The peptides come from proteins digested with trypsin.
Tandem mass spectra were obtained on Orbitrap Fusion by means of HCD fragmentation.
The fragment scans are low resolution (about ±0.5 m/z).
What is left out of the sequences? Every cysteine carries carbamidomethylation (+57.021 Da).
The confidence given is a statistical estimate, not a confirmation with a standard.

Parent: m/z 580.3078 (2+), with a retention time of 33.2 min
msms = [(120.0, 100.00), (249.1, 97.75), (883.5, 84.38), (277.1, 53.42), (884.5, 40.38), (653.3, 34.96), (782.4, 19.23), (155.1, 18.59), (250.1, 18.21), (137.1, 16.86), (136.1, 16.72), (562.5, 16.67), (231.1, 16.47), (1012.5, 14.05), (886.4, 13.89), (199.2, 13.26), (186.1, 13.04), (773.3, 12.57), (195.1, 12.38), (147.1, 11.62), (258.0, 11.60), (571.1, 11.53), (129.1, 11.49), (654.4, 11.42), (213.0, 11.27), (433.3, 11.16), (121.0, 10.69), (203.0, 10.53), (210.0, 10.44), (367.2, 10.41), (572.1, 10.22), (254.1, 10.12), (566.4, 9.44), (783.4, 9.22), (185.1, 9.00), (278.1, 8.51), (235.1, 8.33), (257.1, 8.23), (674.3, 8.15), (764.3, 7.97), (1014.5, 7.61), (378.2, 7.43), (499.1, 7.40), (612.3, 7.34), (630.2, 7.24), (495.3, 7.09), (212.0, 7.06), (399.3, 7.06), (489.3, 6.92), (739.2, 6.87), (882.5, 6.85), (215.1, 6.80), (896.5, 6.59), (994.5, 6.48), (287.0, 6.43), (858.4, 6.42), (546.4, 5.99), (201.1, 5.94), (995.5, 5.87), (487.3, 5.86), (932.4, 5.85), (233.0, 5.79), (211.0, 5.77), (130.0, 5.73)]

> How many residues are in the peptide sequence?
Peptide length = 10 residues.

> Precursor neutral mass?
1158.601 Da. Working: subtract the proton mass 1.00728 from the m/z, then multiply by 2.

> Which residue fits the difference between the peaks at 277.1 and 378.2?
That is a gap of 101.1, so it matches threonine (T) (residue mass 101.0).

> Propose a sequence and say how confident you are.
FETESAQLVK[Label:13C(6)15N(2)] (confidence 99%)

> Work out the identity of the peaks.
y1-H2O: 137.1
y1: 155.1
a2: 249.1
y2: 254.1
b2: 277.1
y3: 367.2
b3: 378.2
y8-H2O++: 433.3
y4: 495.3
y5: 566.4
precursor-H2O++: 571.1
y6: 653.3
y6 13C: 654.4
y7-H2O: 764.3
y7: 782.4
y7 13C: 783.4
y8: 883.5
y8 13C: 884.5
y9-H2O: 994.5
y9: 1012.5